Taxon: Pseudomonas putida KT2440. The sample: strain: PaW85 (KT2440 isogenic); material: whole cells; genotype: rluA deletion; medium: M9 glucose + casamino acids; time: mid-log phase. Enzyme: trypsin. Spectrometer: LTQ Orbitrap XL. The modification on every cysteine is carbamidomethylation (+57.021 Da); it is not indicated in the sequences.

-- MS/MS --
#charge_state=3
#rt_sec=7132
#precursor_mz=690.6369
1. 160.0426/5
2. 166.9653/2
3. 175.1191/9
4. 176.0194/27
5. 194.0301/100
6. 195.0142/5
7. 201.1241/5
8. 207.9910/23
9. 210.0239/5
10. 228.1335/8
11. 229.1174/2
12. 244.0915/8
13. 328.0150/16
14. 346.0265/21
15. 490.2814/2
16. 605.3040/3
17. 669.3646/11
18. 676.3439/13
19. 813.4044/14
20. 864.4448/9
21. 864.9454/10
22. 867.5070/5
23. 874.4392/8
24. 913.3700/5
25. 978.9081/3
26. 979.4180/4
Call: INHEM(ox)EEETQHADALMR, high, 90%
Mods: oxidation on M5
Formula: C83H132N26O32S2
Calculated monoisotopic mass: 2068.8942 Da
Explained intensity: 19%
Observed mass: 2068.889 Da
Order not shown by the fragments: H3-Q10, A14-M16
Assigned peaks:
  175.1191 y(1)+
  228.1335 b(2)+
  490.2814 y(4)+
  605.3040 y(5)+
  676.3439 y(6)+
  813.4044 y(7)+
  913.3700 y(15)-NH3++
  978.9081 y(16)++
  979.4180 y(16)++ isotope